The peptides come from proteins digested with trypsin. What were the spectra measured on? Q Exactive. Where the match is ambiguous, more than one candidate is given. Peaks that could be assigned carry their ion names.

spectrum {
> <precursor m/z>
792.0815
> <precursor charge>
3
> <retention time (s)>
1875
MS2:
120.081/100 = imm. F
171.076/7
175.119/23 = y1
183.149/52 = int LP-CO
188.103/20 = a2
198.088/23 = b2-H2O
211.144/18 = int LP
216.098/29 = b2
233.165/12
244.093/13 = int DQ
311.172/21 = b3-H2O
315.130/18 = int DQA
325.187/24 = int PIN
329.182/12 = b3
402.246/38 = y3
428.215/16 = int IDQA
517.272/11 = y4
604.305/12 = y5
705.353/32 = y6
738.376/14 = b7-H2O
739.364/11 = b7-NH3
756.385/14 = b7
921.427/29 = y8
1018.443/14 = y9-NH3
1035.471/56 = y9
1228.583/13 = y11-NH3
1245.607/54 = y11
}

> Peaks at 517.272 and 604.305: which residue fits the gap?
A gap of 87.033 fits serine (S), residue mass 87.032.

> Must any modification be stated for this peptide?
No.

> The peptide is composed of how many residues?
The peptide has 21 residues.

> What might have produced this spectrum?
NTIIDQAIFLPINSETSDINR 0.99

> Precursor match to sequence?
Computed m/z 792.0798, giving +2.1 ppm error.